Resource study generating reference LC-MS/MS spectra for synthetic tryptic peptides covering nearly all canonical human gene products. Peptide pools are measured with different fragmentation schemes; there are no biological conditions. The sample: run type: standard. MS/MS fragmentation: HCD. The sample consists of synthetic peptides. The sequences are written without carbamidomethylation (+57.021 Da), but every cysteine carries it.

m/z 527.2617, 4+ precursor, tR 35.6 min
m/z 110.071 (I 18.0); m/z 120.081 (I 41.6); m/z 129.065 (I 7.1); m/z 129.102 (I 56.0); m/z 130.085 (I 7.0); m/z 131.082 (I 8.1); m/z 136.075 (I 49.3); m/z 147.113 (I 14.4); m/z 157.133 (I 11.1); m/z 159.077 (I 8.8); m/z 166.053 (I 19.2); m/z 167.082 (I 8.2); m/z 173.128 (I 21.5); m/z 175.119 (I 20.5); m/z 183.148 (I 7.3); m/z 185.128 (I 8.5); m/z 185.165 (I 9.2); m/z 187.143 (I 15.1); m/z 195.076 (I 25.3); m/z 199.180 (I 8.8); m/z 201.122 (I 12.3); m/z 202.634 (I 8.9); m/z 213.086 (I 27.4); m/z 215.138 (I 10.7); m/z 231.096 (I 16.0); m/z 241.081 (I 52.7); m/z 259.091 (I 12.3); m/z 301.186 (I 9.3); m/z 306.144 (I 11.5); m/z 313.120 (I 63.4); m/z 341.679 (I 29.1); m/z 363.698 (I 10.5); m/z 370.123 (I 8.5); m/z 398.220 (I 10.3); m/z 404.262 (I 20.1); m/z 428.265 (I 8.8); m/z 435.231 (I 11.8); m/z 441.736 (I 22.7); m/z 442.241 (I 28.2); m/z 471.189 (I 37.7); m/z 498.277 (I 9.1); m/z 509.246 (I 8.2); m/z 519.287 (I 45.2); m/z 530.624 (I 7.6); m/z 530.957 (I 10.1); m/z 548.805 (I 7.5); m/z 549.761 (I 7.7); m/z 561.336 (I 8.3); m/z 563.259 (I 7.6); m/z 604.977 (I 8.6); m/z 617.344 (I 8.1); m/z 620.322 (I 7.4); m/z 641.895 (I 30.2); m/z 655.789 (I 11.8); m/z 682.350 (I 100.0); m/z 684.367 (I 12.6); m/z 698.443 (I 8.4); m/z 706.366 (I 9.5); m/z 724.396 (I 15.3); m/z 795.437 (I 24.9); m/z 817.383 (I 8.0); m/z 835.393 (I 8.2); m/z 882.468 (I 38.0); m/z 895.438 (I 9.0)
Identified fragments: y1 = 175.119; y3 = 404.262; y3^2 = 202.634; y4 = 519.287; y5 = 682.350; y5^2 = 341.679; y6 = 795.437; y6^2 = 398.220; y7 = 882.468; y7^2 = 441.736; y8^2 = 498.277; y9^2 = 548.805; y12^2 = 724.396; y14^3 = 530.624; b2 = 259.091; b2-18 = 241.081; b3-18 = 370.123; a2 = 231.096; int(IS-28) = 173.128; int(TL-28) = 187.143; int(IS) = 201.122; int(TL) = 215.138; imm H = 110.071; imm Y = 136.075; y14^3 isotope = 530.957
Rank 1: EEEEAAHTLTISIYDTKR
Match confidence: 99%
Elemental formula: C90H144N24O34 | Precursor neutral mass: 2105.018 Da | Residues whose order the peaks leave open: H7-L9, T16-K17